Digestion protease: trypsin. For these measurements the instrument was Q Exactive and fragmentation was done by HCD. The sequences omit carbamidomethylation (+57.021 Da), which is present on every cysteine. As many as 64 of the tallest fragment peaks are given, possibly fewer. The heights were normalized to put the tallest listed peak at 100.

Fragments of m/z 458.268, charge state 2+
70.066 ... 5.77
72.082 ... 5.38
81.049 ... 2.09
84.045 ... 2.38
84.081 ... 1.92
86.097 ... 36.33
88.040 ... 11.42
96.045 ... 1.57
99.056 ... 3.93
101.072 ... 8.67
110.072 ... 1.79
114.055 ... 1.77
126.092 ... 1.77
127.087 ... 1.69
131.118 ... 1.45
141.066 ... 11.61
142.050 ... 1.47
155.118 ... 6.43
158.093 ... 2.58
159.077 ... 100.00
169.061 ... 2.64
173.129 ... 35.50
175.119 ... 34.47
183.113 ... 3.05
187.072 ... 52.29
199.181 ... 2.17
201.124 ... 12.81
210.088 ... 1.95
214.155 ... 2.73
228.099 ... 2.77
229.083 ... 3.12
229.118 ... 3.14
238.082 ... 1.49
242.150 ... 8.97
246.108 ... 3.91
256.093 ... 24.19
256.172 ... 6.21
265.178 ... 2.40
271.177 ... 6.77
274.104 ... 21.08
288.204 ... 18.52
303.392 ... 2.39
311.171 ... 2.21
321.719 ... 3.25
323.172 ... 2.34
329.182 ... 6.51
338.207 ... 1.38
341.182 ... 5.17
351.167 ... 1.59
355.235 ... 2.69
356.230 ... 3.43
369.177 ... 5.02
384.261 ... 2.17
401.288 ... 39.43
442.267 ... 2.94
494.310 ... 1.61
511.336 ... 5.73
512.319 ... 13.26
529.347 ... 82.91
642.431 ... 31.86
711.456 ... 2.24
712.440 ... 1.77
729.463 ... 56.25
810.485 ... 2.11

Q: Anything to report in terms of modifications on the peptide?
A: No, none to report.

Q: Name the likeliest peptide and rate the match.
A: DASLQIIR
Match confidence: 99%

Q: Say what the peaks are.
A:
y(1) +R	175.119
y(2) +I	288.204
y(3) +I	401.288
y(4) +Q	529.347
y(4)^2+	265.178
y(5) +L	642.431
y(5)^2+	321.719
y(6) +S	729.463
b(2) +DA	187.072
b(3) +S	274.104
y(1)-NH3	158.093
y(2)-NH3	271.177
y(3)-NH3	384.261
y(4)-H2O	511.336
y(4)-NH3	512.319
y(6)-H2O	711.456
y(6)-NH3	712.440
y(6)-H2O^2+	356.230
b(2)-H2O	169.061
b(3)-H2O	256.093
b(4)-H2O	369.177
a(1)	88.040
a(2)	159.077
a(3)	246.108
internal SL-CO	173.129
internal SL-H2O	183.113
internal SL	201.124
internal LQ-CO	214.155
internal LQ	242.150
internal SLQ-H2O	311.171
internal SLQ	329.182
internal LQI	355.235
internal SLQI	442.267
Q-NH3 immonium	84.045
L/I immonium	86.097
Q immonium	101.072

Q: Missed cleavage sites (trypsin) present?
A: None were missed.